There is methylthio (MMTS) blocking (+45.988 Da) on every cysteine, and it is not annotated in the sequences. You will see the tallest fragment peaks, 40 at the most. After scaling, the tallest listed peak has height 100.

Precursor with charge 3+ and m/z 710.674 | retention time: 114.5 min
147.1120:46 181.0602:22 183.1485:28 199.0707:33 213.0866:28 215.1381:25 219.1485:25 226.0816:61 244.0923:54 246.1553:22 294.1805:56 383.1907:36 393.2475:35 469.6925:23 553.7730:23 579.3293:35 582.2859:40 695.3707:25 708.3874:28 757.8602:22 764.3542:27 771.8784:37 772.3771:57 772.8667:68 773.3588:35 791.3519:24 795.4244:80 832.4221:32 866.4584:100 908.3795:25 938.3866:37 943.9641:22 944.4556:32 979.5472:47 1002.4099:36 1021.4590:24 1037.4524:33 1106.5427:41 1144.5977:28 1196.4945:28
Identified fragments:
y1	147.1120
y2	294.1805
y3	393.2475
y6	708.3874
y7	795.4244
y8	866.4584
y9	979.5472
y17 2+	943.9641
b2	244.0923
b2-H2O	226.0816
b9-H2O	1002.4099
Plausible peptides: {"ENPDGTKDYMLASESVVFK": "very likely, 90%"}
Mods: none
Protein: Amidophosphoribosyltransferase (ADE4, P04046)
Protein's organism: Saccharomyces cerevisiae
Precursor neutral mass: 2129.000 Da
Order not fixed by the main ion series: E1-N2, P3-M10, E14-V16

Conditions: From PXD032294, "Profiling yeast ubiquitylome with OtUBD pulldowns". Material from Saccharomyces cerevisiae was analysed. The sample: material: whole cell lysate, affinity pulldown eluate; medium: YPD; time: mid-exponential phase. Protein digestion was performed with trypsin. Recorded on Q Exactive.